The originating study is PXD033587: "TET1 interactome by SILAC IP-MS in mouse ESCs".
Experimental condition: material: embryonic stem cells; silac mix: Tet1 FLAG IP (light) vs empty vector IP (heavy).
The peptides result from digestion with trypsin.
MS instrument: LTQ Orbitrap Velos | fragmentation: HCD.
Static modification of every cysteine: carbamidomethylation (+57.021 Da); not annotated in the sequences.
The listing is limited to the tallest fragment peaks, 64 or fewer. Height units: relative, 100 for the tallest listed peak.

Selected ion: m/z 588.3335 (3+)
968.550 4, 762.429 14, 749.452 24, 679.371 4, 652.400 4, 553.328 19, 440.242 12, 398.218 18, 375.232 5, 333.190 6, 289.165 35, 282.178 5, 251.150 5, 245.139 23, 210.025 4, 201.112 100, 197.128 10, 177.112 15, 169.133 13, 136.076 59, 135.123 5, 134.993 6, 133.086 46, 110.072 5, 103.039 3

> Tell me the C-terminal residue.
Lysine (K)

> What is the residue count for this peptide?
Peptide length = 16 residues.

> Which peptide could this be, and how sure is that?
IHFPLATYAPVISAEK[+6.0201], probability 0.99

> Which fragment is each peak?
- 110.072: imm H
- 135.123: y1-18
- 136.076: imm Y
- 169.133: int(PV-28)
- 177.112: y3^2
- 197.128: int(PV)
- 251.150: b2
- 282.178: y2
- 375.232: y7^2
- 398.218: b3
- 440.242: y4
- 553.328: y5
- 652.400: y6
- 749.452: y7
- 762.429: b7-18

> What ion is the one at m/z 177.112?
At m/z 177.112: y3^2, corresponding to the last 3 residues (AEK), charge 2+.

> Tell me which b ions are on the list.
b2 and b3.

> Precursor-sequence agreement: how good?
Calculated m/z 588.3326 implies an error of +1.5 ppm.